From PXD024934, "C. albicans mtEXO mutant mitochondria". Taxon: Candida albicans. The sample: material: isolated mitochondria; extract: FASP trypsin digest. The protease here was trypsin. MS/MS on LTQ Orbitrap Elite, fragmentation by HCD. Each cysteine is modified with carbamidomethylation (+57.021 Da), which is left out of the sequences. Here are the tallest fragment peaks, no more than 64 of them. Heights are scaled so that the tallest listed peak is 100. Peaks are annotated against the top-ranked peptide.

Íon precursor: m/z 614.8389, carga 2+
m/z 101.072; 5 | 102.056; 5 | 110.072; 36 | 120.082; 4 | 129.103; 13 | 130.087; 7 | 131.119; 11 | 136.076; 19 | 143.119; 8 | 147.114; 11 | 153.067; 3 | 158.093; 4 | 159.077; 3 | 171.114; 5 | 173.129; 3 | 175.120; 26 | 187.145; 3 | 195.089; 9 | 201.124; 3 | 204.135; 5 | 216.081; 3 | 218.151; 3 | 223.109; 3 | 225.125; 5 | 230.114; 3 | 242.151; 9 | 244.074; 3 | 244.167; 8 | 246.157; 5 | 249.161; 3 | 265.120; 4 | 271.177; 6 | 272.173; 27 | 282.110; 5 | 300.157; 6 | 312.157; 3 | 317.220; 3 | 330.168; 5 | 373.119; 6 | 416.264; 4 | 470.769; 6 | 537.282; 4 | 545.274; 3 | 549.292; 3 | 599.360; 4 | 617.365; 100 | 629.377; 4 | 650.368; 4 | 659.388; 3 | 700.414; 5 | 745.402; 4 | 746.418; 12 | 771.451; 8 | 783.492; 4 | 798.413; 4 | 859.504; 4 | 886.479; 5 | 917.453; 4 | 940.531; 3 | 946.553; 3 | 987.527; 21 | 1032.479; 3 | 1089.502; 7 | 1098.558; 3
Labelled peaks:
m/z 101.072: imm(Q)
m/z 158.093: y1-NH3+
m/z 175.120: y1+
m/z 225.125: b2-NH3+
m/z 242.151: b2+
m/z 416.264: y3+
m/z 549.292: y10-H2O++
m/z 629.377: y5+
m/z 700.414: y6+
m/z 771.451: y7+
m/z 886.479: y8+
m/z 987.527: y9+
m/z 1098.558: y10-NH3+
Candidates:
- IQTDAANVLQR (secure)
Mods: none | Calculated mass: 1227.6571 Da | Error: +5.0 ppm | Share of listed intensity explained: 20% | Bonds covered: 7 of 10